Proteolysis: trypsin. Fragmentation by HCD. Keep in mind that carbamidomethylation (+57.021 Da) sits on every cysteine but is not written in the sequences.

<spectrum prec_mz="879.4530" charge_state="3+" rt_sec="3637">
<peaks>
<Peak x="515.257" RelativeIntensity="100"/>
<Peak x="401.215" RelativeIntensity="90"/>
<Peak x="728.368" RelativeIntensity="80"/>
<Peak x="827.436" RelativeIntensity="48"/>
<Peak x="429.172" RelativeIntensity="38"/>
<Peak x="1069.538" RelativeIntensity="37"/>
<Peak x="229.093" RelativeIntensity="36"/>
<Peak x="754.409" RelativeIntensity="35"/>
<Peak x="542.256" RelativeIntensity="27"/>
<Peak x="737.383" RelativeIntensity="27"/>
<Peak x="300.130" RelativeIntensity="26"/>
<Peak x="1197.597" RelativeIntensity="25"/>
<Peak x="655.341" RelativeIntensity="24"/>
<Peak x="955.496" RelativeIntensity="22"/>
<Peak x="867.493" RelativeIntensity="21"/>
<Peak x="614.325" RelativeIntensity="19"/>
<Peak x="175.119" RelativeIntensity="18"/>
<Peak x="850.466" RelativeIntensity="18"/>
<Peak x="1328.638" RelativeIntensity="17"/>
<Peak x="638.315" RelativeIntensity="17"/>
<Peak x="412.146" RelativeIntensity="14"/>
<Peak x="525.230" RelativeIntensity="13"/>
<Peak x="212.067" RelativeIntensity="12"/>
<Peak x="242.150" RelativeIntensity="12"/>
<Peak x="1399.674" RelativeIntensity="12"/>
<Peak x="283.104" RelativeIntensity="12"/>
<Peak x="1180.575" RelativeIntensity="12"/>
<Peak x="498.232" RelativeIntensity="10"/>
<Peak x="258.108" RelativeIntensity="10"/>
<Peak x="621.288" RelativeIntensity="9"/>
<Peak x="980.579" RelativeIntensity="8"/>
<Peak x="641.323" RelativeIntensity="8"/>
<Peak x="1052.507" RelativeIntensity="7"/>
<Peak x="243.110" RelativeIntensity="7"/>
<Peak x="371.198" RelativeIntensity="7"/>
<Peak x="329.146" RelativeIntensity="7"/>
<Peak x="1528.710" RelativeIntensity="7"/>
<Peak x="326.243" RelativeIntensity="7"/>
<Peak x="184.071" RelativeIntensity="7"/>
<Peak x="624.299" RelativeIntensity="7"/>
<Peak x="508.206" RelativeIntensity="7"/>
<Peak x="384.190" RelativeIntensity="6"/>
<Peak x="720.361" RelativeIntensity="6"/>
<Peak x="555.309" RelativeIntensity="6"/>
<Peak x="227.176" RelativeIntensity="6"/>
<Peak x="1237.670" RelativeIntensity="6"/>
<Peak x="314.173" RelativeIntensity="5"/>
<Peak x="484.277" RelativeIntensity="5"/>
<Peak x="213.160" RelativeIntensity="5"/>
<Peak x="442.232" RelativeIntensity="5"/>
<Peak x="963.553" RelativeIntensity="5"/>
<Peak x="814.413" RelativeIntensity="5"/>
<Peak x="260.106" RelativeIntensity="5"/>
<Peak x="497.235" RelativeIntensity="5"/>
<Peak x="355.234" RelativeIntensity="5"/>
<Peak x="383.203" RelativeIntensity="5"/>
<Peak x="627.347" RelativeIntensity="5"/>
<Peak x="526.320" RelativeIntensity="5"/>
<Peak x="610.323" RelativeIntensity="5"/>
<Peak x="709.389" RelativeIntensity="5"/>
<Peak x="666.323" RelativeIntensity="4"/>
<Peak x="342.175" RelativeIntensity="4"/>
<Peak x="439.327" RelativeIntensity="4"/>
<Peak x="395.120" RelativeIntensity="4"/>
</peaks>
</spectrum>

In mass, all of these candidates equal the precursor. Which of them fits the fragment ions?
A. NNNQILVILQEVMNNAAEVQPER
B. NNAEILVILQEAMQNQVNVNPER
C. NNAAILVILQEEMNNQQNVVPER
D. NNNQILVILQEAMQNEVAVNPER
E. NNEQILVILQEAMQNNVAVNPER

B, i.e. NNAEILVILQEAMQNQVNVNPER. b and y ions with a match: 3 for A, 21 for B, 6 for C, 5 for D and 5 for E.

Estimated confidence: almost certain, 99%
Peak annotations: 515.257 -> y4; 401.215 -> y3; 728.368 -> y6; 827.436 -> y7; 429.172 -> b4; 1069.538 -> y9; 229.093 -> b2; 754.409 -> b7; 542.256 -> b5; 737.383 -> b7-NH3; 300.130 -> b3; 1197.597 -> y10; 655.341 -> b6; 955.496 -> y8; 867.493 -> b8; 614.325 -> y5; 175.119 -> y1; 850.466 -> b8-NH3; 1328.638 -> y11; 638.315 -> b6-NH3; 412.146 -> b4-NH3; 525.230 -> b5-NH3; 212.067 -> b2-NH3; 242.150 -> int(LQ); 1399.674 -> y12; 283.104 -> b3-NH3; 1180.575 -> y10-NH3; 498.232 -> y4-NH3; 258.108 -> int(QE); 980.579 -> b9; 1052.507 -> y9-NH3; 243.110 -> int(QN); 329.146 -> int(QEA); 1528.710 -> y13; 326.243 -> int(ILV); 384.190 -> y3-NH3; 227.176 -> int(IL); 1237.670 -> b11; 314.173 -> int(AEI); 484.277 -> int(ILQE); 213.160 -> int(LV); 442.232 -> int(LQEA); 963.553 -> b9-NH3; 260.106 -> int(MQ); 355.234 -> int(ILQ); 383.203 -> y3-H2O; 627.347 -> a6; 342.175 -> int(NQV); 439.327 -> int(ILVI)